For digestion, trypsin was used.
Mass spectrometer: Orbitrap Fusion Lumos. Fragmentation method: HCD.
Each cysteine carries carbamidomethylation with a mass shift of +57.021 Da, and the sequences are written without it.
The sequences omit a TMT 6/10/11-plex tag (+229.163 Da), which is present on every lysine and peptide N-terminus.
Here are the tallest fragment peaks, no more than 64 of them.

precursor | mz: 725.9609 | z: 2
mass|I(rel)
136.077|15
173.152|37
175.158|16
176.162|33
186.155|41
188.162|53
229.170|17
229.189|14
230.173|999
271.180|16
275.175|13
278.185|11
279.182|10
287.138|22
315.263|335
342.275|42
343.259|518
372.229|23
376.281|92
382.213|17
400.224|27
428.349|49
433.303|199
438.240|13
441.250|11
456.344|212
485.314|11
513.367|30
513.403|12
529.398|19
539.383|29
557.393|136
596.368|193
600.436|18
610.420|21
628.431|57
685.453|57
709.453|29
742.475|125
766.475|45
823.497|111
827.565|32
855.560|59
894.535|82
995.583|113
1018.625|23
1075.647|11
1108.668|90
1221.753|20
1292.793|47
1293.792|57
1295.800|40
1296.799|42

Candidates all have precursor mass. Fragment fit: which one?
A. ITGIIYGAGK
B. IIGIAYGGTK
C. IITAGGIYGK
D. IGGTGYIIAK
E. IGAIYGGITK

C (IITAGGIYGK). For the b and y ions, the match counts are 6 for A, 7 for B, 18 for C, 4 for D and 4 for E.

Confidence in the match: 0.99
Peaks accounted for: Imm-Y at 136.077, cleaved tag at 230.173, int TAGG at 287.138, a1 at 315.263, b1 at 343.259, y1 at 376.281, a2 at 428.349, y2 at 433.303, b2 at 456.344, a3 at 529.398, b3-H2O at 539.383, b3 at 557.393, y3 at 596.368, a4 at 600.436, b4-H2O at 610.420, b4 at 628.431, b5 at 685.453, y4 at 709.453, b6 at 742.475, y5 at 766.475, y6 at 823.497, a7 at 827.565, b7 at 855.560, y7 at 894.535, y8 at 995.583, b8 at 1018.625, b9 at 1075.647, y9 at 1108.668